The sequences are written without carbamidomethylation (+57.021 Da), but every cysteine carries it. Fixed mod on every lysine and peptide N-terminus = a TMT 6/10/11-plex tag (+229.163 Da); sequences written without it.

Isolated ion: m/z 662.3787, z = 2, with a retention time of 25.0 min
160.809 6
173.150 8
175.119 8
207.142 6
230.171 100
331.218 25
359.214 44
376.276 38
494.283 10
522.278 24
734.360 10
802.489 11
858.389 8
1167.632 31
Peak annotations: 376.276 y1 +K; 802.489 y5; 359.214 b1 +E; 522.278 b2 +Y; 734.360 b4 +PD; 331.218 a1; 494.283 a2; 230.171 cleaved tag
Leading candidate: EYPDTLK (95%)
Mods: only the fixed ones | Calculated monoisotopic mass: 1322.7488 Da | Backbone bonds with an ion: 4 of 6 | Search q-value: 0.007 | Protein match: Myoglobin (mb, Q6VN46) | Protein's organism: Danio rerio | Precursor neutral mass: 1322.743 Da | Order taken from the database: P3-D4, T5-L6

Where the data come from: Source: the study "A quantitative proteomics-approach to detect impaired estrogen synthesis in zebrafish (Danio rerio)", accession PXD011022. The specimen is from Danio rerio. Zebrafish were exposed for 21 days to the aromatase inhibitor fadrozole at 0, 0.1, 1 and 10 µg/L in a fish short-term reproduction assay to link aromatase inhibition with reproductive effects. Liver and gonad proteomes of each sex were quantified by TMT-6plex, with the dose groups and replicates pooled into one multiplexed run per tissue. Proteins were subjected to digestion with trypsin. MS instrument: Q Exactive.